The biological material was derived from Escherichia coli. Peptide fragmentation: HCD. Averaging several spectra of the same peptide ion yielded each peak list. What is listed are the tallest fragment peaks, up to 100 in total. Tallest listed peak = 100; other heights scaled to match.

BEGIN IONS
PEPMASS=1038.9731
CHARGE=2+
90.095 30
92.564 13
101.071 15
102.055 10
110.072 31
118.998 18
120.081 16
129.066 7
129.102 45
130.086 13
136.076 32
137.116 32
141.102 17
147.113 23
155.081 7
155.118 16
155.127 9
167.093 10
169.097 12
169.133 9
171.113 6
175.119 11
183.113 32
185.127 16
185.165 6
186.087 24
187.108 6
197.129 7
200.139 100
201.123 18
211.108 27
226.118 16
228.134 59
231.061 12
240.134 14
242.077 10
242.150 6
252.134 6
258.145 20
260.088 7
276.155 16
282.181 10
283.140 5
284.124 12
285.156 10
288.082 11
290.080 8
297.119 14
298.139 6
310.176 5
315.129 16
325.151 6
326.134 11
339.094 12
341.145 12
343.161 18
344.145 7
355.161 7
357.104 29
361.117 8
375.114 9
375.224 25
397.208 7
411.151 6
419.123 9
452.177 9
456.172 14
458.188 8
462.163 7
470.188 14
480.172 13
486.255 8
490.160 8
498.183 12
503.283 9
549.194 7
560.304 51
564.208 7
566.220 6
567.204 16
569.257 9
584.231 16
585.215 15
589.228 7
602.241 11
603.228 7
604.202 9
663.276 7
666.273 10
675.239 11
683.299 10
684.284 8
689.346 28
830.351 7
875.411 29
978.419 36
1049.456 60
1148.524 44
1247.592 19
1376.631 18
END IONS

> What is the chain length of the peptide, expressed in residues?
A total of 20 residues.

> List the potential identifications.
NLDDGSVEVVACGEEGQVEK (confident, 99%)

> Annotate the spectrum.
y(1) at 147.113, y(2) at 276.155, y(3) at 375.224, y(4) at 503.283, y(5) at 560.304, y(6) at 689.346, y(8) at 875.411, y(9) at 978.419, y(10) at 1049.456, y(11) at 1148.524, y(12) at 1247.592, y(13) at 1376.631, b(2) at 228.134, b(3) at 343.161, b(4) at 458.188, b(6) at 602.241, b(8) at 830.351, y(1)-H2O at 129.102, y(1)-NH3 at 130.086, y(2)-H2O at 258.145, y(4)-NH3 at 486.255, b(2)-NH3 at 211.108, b(3)-H2O at 325.151, b(3)-NH3 at 326.134, b(5)-NH3 at 498.183, b(6)-H2O at 584.231, b(6)-NH3 at 585.215, b(7)-H2O at 683.299, b(7)-NH3 at 684.284, a(2) at 200.139, internal SV-H2O at 169.097, internal VA at 171.113, internal GQ at 186.087, internal SV at 187.108, internal DD at 231.061, internal DGS-H2O at 242.077, internal DGS at 260.088, internal GQV at 285.156, internal DDG at 288.082, internal CGE at 290.080, internal EGQ-H2O at 297.119, internal EGQ at 315.129, internal LDD at 344.145, internal ACGE at 361.117, internal DDGS at 375.114, internal CGEE at 419.123, Q immonium at 101.071, E immonium at 102.055

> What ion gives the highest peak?
The ion a(2) gives the peak at m/z 200.139; it corresponds to the first 2 residues (NL), charge 1+, minus CO.

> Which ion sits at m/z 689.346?
m/z 689.346 is due to y(6), that is, the last 6 residues (EGQVEK), charge 1+.

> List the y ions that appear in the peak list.
y1, y2, y3, y4, y5, y6, y8, y9, y10, y11, y12 and y13.